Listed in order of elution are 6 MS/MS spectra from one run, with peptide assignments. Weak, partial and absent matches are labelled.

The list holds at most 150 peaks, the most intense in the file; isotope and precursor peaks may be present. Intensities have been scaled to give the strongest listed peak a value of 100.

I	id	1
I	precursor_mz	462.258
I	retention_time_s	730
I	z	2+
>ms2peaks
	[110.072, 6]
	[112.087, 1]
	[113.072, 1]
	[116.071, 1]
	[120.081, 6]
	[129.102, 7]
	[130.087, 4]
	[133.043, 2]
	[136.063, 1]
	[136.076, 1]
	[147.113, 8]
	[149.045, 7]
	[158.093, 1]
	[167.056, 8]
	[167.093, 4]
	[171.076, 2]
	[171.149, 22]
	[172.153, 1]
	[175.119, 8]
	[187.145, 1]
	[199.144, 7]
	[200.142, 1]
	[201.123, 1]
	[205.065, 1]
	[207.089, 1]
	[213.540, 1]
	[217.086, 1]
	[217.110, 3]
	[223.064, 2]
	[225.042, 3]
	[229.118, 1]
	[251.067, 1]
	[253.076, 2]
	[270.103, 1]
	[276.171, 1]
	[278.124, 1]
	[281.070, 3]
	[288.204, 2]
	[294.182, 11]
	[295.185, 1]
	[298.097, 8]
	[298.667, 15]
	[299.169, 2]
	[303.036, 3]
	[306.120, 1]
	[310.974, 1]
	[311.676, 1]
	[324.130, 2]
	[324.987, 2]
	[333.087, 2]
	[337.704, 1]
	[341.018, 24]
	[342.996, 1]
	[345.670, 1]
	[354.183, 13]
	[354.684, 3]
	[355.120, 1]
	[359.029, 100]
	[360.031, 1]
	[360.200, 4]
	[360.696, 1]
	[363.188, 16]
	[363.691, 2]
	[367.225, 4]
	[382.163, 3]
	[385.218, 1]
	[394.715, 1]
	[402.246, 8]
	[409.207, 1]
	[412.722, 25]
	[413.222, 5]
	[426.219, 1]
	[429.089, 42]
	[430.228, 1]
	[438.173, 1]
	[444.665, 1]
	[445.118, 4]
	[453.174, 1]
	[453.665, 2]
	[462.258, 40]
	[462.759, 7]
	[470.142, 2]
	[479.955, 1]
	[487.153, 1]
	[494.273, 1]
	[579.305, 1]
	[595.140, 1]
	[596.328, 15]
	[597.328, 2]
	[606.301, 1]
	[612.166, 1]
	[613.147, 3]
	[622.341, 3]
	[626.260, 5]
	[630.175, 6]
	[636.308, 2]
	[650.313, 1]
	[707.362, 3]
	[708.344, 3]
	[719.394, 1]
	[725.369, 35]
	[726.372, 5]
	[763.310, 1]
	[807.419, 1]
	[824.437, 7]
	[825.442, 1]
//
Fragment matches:
y1	175.119
y2	288.204
y3	402.246
y4	596.328
y4²⁺	298.667
y5	725.369
y5²⁺	363.188
y6	824.437
y6²⁺	412.722
b2	199.144
b5	636.308
y1-NH3	158.093
y3-NH3	385.218
y4-NH3	579.305
y5-H2O	707.362
y5-NH3	708.344
y5-H2O²⁺	354.183
a2	171.149
prec²⁺	462.258
internal EH(cam)N	438.173
imm. H	110.072
imm. R-NH3	112.087
a2+i	172.153
y4²⁺+i	299.169
y5-H2O²⁺+i	354.684
y5²⁺+i	363.691
y6²⁺+i	413.222
prec²⁺+i	462.759
y4+i	597.328
y5+i	726.372
y6+i	825.442
Leading candidate: VVEH(cam)NIR
Posterior probability: 0.75

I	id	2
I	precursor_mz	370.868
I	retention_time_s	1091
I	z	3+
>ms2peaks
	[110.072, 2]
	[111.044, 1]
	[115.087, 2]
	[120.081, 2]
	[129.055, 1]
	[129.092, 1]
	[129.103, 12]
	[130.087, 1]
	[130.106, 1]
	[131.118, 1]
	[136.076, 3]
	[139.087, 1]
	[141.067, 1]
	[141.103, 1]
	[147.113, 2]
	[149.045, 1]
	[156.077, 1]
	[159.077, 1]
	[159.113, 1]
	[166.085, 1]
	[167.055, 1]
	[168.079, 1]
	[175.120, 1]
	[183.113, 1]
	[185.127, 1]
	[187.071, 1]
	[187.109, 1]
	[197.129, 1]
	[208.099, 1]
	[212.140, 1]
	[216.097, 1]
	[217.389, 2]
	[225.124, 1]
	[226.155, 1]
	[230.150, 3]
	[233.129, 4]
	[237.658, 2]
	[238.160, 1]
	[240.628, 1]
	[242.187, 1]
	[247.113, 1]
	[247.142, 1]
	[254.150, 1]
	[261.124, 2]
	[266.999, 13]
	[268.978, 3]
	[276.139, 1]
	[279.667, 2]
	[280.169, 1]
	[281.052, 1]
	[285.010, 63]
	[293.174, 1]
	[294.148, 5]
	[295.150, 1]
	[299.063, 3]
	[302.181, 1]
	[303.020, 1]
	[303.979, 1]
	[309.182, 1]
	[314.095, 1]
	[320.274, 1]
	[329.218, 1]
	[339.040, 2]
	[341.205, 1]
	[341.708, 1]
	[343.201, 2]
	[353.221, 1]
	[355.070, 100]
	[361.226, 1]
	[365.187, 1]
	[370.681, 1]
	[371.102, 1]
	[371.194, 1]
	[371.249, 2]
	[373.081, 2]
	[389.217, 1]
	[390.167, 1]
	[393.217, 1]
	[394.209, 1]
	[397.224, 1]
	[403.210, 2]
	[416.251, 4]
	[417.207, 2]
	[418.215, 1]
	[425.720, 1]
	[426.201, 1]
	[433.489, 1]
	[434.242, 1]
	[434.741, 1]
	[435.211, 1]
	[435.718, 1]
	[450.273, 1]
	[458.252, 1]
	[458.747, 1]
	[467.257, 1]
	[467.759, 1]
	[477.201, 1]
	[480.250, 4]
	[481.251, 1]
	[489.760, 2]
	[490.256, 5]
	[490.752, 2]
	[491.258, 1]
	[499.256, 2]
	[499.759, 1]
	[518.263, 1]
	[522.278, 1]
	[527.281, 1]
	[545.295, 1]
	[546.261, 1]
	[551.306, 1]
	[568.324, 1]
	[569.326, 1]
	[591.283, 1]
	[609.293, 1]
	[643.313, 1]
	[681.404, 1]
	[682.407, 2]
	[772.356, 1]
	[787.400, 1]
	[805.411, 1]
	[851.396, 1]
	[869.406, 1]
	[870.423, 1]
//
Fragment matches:
y1	147.113
y2	294.148
y3	393.217
y4	480.250
y4²⁺	240.628
y5	609.293
y6	772.356
y7	869.406
y7²⁺	435.211
y8²⁺	499.256
b2	242.187
y1-H2O	129.103
y1-NH3	130.087
y2-CH4SO	230.150
y2-H2O	276.139
y3-CH4SO	329.218
y4-CH4SO	416.251
y5-CH4SO	545.295
y5-H2O	591.283
y7-CH4SO	805.411
y7-H2O	851.396
y7-CH4SO²⁺	403.210
y7-H2O²⁺	426.201
y8-CH4SO²⁺	467.257
imm. Y	136.076
y1-H2O+i	130.106
y2+i	295.150
y8-CH4SO²⁺+i	467.759
y4+i	481.251
y8²⁺+i	499.759
Leading candidate: LKPYESVM(ox)K
Posterior probability: 0.90
Explained intensity: 17%; Bond coverage: 8 of 8; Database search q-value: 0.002; Organism: Homo sapiens

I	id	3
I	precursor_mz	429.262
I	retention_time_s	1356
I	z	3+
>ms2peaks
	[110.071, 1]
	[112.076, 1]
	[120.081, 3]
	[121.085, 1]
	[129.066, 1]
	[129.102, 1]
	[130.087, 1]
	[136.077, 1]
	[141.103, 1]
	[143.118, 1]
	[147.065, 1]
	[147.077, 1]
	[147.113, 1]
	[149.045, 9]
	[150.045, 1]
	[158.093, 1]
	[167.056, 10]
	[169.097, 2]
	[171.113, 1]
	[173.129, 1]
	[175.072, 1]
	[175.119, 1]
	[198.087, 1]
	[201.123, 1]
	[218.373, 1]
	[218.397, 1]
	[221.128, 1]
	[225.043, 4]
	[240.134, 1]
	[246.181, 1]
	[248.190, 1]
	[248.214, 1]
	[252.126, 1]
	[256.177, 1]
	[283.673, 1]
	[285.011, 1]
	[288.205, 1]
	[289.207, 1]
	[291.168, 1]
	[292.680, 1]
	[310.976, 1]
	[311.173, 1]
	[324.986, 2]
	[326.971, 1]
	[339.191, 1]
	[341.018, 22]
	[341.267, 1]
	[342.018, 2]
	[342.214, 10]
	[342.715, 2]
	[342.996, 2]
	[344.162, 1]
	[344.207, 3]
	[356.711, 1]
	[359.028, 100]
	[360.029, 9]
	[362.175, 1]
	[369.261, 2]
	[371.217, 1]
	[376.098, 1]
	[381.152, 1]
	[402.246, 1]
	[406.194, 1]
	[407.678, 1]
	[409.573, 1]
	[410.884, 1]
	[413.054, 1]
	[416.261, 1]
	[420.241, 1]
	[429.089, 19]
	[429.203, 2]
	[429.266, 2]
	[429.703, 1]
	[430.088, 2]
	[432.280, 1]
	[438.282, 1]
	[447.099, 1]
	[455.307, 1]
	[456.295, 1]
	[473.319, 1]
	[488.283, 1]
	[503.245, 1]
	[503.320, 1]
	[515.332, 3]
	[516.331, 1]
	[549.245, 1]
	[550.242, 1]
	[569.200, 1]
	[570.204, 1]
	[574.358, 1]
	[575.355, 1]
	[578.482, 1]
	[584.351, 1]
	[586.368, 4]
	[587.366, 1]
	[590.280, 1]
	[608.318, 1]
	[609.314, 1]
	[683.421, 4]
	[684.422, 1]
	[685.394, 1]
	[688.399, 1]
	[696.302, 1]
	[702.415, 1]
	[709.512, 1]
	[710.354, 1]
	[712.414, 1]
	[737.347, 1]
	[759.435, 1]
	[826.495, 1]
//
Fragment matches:
y1	147.113
y2	246.181
y3²⁺	173.129
y4	432.280
y5	503.320
y6	574.358
y7	702.415
b2	256.177
b3	369.261
b4	456.295
b5	584.351
b5²⁺	292.680
b6	712.414
b6²⁺	356.711
y1-H2O	129.102
y1-NH3	130.087
y7-NH3	685.394
b4-H2O	438.282
b5-H2O²⁺	283.673
a3	341.267
Leading candidate: RVLSQQAASVVK
Posterior probability: 0.70

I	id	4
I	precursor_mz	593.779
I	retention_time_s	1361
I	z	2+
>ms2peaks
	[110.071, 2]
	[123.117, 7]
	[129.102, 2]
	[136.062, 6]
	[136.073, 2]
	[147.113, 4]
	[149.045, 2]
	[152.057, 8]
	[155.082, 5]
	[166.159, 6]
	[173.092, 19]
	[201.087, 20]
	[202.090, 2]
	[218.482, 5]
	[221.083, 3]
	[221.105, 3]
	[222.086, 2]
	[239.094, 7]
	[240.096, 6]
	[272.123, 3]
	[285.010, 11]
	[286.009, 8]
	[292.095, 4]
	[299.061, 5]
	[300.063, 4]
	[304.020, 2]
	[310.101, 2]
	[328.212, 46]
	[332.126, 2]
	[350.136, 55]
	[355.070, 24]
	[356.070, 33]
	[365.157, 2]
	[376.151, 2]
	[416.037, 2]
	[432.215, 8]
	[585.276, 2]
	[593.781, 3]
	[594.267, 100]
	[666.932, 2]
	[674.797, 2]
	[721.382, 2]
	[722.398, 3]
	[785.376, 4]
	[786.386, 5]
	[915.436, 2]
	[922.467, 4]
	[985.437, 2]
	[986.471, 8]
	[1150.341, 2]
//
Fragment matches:
y1	147.113
y7	786.386
y8	915.436
y9	986.471
b2	201.087
b3	272.123
y1-H2O	129.102
a2	173.092
b2+i	202.090
Leading candidate: EAAEM(diox)GKGSFK
Posterior probability: 0.40

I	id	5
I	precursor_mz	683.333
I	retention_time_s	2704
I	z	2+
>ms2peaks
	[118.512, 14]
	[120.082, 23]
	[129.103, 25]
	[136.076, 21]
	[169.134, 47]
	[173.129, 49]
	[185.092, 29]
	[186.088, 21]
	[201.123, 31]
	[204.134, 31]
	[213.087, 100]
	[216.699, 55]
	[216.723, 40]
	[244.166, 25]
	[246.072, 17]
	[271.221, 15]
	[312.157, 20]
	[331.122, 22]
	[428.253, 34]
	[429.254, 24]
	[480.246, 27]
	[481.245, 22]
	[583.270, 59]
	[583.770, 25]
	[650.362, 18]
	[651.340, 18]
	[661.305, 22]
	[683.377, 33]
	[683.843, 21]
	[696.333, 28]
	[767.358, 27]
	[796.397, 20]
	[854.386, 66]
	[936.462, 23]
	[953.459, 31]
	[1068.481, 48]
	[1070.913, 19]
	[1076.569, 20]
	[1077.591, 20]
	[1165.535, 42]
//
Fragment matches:
y3	480.246
y5	696.333
y6	767.358
y7	854.386
y8	953.459
y9	1068.481
y10	1165.535
y10²⁺	583.270
b2	201.123
y1-H2O	129.103
a2	173.129
internal PDV	312.157
imm. F	120.082
y10²⁺+i	583.770
Leading candidate: SLPDVSATDFE(cam)K
Posterior probability: 0.50
Other candidates: SLPDVSATDFEK(cam), probability 0.20
The fragments leave the site open.

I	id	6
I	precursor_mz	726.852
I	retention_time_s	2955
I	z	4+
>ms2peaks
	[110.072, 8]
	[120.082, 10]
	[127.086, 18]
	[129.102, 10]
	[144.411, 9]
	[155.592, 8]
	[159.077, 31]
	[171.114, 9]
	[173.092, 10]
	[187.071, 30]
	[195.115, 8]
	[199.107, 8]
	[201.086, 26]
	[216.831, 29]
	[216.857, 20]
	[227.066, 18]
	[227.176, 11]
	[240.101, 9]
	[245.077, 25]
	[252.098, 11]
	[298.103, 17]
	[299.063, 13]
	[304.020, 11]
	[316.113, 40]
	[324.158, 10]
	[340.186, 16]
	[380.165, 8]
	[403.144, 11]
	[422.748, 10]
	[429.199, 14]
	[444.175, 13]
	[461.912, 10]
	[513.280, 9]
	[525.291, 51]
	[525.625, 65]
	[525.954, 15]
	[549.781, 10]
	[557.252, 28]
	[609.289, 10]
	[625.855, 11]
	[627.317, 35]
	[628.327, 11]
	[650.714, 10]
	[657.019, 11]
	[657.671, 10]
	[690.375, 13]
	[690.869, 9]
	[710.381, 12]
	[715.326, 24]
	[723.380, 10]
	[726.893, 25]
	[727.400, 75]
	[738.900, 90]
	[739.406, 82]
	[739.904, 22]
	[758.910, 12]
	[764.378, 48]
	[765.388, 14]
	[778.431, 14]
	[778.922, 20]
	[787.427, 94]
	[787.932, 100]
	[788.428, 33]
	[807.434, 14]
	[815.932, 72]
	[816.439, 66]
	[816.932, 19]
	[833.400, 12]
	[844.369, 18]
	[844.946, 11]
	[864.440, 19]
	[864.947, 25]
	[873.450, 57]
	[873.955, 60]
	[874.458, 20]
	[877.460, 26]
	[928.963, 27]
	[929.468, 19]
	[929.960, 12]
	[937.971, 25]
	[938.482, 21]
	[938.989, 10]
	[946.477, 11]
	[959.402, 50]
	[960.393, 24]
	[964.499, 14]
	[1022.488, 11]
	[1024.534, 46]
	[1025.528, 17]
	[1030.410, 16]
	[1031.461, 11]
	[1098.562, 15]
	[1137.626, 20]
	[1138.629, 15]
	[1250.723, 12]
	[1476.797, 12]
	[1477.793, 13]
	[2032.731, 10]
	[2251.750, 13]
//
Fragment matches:
y4	513.280
y6	627.317
y7	764.378
y8	877.460
y9	1024.534
y10	1137.626
y11	1250.723
y11²⁺	625.855
y12²⁺	690.375
y13	1476.797
y13²⁺	738.900
y14²⁺	787.427
y14³⁺	525.291
y15²⁺	815.932
y16²⁺	873.450
y17²⁺	937.971
b2	171.114
b4	429.199
b5	557.252
b7	715.326
b8	844.369
b9	959.402
y1-H2O	129.102
y14-H2O²⁺	778.431
y14-NH3²⁺	778.922
y15-NH3²⁺	807.434
y16-H2O²⁺	864.440
y16-NH3²⁺	864.947
y17-H2O²⁺	928.963
y18-H2O²⁺	964.499
y19-NH3²⁺	1022.488
internal SA	159.077
internal TA	173.092
internal GE	187.071
internal PP	195.115
internal AE	201.086
internal ED-H2O	227.066
internal LL	227.176
internal ED	245.077
internal GEE-H2O	298.103
internal GEE	316.113
internal PPE	324.158
internal PEL	340.186
internal SAED	403.144
internal GEEQ	444.175
imm. H	110.072
imm. F	120.082
y14³⁺+i	525.625
y14³⁺+2i	525.954
y13²⁺+i	739.406
y13²⁺+2i	739.904
y7+i	765.388
y14²⁺+i	787.932
y14²⁺+2i	788.428
y15²⁺+i	816.439
y16²⁺+i	873.955
y16²⁺+2i	874.458
y17-H2O²⁺+i	929.468
y9+i	1025.528
y10+i	1138.629
y13+i	1477.793
Leading candidate: IGEEQSAEDAEDGPPELLFIHGGH(cam)TAK
Posterior probability: 0.65

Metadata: The biological material was derived from Homo sapiens. Proteolysis: trypsin. Data were collected with HCD fragmentation on Q Exactive.